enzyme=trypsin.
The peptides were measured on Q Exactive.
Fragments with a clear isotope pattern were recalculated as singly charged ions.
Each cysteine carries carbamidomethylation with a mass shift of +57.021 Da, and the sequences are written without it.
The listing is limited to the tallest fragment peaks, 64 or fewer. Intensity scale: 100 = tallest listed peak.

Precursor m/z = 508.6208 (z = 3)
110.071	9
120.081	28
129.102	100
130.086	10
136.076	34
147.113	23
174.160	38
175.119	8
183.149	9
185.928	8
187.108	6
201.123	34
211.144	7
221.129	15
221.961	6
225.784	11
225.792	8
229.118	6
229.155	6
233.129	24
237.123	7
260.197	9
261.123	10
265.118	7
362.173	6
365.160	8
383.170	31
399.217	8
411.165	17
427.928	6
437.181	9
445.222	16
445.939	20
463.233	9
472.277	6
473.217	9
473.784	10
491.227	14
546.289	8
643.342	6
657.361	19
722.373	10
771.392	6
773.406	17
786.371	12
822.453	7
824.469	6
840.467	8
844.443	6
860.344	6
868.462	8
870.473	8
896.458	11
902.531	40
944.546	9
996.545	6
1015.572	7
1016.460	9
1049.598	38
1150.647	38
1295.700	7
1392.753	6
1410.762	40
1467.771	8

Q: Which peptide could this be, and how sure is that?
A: LPYTFGGGTKLEIK
Confidence: high, 90%
Not ruled out: IPYTFGGGTKLEIK (very low, 10%)

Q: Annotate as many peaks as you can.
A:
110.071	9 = n/a
120.081	28 = imm. F
129.102	100 = y_1-H2O
130.086	10 = y_1-NH3
136.076	34 = imm. Y
147.113	23 = y_1
174.160	38 = n/a
175.119	8 = n/a
183.149	9 = a_2
185.928	8 = n/a
187.108	6 = n/a
201.123	34 = n/a
211.144	7 = b_2
221.129	15 = n/a
221.961	6 = n/a
225.784	11 = n/a
225.792	8 = n/a
229.118	6 = n/a
229.155	6 = n/a
233.129	24 = n/a
237.123	7 = n/a
260.197	9 = y_2
261.123	10 = n/a
265.118	7 = n/a
362.173	6 = internal PYT
365.160	8 = n/a
383.170	31 = n/a
399.217	8 = n/a
411.165	17 = n/a
427.928	6 = n/a
437.181	9 = n/a
445.222	16 = n/a
445.939	20 = n/a
463.233	9 = n/a
472.277	6 = internal TKLE
473.217	9 = n/a
473.784	10 = n/a
491.227	14 = n/a
546.289	8 = n/a
643.342	6 = n/a
657.361	19 = y_12++
722.373	10 = n/a
771.392	6 = n/a
773.406	17 = n/a
786.371	12 = n/a
822.453	7 = n/a
824.469	6 = n/a
840.467	8 = n/a
844.443	6 = n/a
860.344	6 = n/a
868.462	8 = n/a
870.473	8 = n/a
896.458	11 = n/a
902.531	40 = y_9
944.546	9 = n/a
996.545	6 = n/a
1015.572	7 = n/a
1016.460	9 = n/a
1049.598	38 = y_10
1150.647	38 = y_11
1295.700	7 = y_12-H2O
1392.753	6 = y_13-H2O
1410.762	40 = y_13
1467.771	8 = n/a

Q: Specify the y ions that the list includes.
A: y1, y2, y9, y10, y11, y12 and y13.

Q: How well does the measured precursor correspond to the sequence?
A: Since the calculated m/z is 508.6205, the error works out to +0.7 ppm.

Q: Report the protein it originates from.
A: Ig kappa chain V-II region 2S1.3 (P01629), residues 99 to 112 (shared; other genes: 7).